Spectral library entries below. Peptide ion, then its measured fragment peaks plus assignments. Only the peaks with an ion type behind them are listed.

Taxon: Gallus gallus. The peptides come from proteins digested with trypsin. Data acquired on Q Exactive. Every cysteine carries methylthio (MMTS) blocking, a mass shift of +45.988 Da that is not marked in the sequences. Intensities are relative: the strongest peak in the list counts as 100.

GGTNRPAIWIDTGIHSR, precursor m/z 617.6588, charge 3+
110.071 31 imm(H)
159.092 100 imm(W)
175.119 16 y1
262.151 10 y2
335.685 11 y6²⁺
399.214 22 y3
477.252 11 b9²⁺
486.242 9 b5
569.317 23 y5
670.363 51 y6
674.357 13 y12-H2O²⁺
739.422 40 a8
767.416 78 b8
785.390 90 y7
898.470 37 y8
925.500 22 a9
953.496 45 b9
1084.553 12 y9
1181.602 8 b11
Probability: 99%

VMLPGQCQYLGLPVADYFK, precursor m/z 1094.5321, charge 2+
101.071 17 imm(Q)
104.053 7 imm(M)
120.081 18 imm(F)
136.076 30 imm(Y)
147.113 21 y1
169.133 6 internal-PV-CO
197.128 7 internal-PV
203.121 35 a2
231.116 50 b2
268.166 7 internal-LPG
283.140 44 internal-PGQ
294.181 20 y2
350.136 6 internal-ADY
383.193 25 internal-PVAD
432.137 7 internal-PGQC
457.246 21 y3
560.192 20 internal-PGQCQ
572.273 14 y4
643.310 22 y5
723.258 16 internal-PGQCQY
839.431 100 y7
914.420 7 y16-NH3²⁺
922.936 60 y16²⁺
979.474 19 y17²⁺
1009.538 55 y9
1122.627 32 y10
1285.689 25 y11
Probability: 99%

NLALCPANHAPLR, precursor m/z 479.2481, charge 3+
110.072 59 imm(H)
175.118 72 y1
283.141 16 internal-PAN
299.168 13 b3
354.201 14 y6²⁺
385.256 35 y3
429.733 12 y8-NH3²⁺
438.247 100 y8²⁺
456.293 44 y4
504.232 16 y9-NH3²⁺
512.744 33 y9²⁺
593.354 26 y5
707.392 27 y6
778.435 27 y7
875.487 73 y8
1024.469 19 y9
Probability: 99%

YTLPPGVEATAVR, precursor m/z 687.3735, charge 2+
136.076 11 imm(Y)
167.119 1 internal-PP-CO
175.119 11 y1
195.115 2 internal-PP
211.144 4 internal-LP
237.123 5 a2
247.108 15 b2-H2O
254.150 3 internal-PGV
450.251 26 y9²⁺
498.778 100 y10²⁺
517.307 5 y5
646.352 6 y6
802.443 10 y8
899.495 30 y9
996.548 35 y10
Probability: 99%

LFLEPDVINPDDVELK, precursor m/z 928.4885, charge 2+
102.056 6 imm(E)
120.081 24 imm(F)
130.085 5 y1-NH3
147.113 9 y1
233.163 57 a2
261.159 100 b2
312.157 22 internal-PDV
374.240 26 b3
390.202 12 internal-FLE
503.286 8 b4
539.282 9 internal-PDVIN
603.337 7 y5
677.347 16 y12²⁺
815.415 47 y7
912.433 4 y8-NH3
1042.543 21 y9
1141.608 10 y10
1256.636 6 y11
1353.689 81 y12
1464.715 6 y13-H2O
1482.729 8 y13
Probability: 99%